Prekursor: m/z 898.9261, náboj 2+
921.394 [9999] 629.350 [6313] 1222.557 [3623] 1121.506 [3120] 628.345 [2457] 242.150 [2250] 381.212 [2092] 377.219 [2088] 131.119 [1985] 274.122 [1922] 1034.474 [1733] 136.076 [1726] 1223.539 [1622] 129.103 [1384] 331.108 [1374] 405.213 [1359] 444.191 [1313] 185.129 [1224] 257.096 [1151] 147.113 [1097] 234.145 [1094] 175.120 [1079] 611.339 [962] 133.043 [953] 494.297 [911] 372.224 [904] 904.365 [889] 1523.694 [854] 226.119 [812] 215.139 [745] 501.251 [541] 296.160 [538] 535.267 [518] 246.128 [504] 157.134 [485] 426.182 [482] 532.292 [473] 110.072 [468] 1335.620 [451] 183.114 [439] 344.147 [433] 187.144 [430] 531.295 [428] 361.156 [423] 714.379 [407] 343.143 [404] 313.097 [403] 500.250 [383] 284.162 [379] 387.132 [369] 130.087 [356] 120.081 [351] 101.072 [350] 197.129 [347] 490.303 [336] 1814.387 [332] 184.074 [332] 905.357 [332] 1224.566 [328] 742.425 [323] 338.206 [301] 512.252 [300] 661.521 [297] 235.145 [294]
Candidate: LC[+57.0215]STLTSLPC[+57.0215]ESC[+57.0215]LR
How sure: 0.90
Chemical formula: C72H125N21O26S3
Matched intensity: 37%
Bonds covered: 8 of 14
Taxon: Neurospora crassa
Observed mass: 1795.838 Da
Explained peaks:
* 921.394 = y7
* 1222.557 = y10
* 1121.506 = y9
* 274.122 = b2
* 1034.474 = y8
* 444.191 = b4-H2O
* 175.120 = y1
* 133.043 = immonium C(cam)
* 904.365 = y7-NH3
* 535.267 = y4
* 246.128 = a2
* 361.156 = b3
* 343.143 = b3-H2O
* 387.132 = int PC[+57.0215]E

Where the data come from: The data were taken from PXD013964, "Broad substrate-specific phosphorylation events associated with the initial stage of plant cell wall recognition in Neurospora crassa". The sample was obtained from Neurospora crassa. The sample: strain: FGSC 2489; genotype: wild type; medium: Vogel's salts, pre-grown on 2% sucrose; treatment: D-xylose; dose: 2 mM; time: 2 minute. Protein cleavage by trypsin. Acquired on Q Exactive.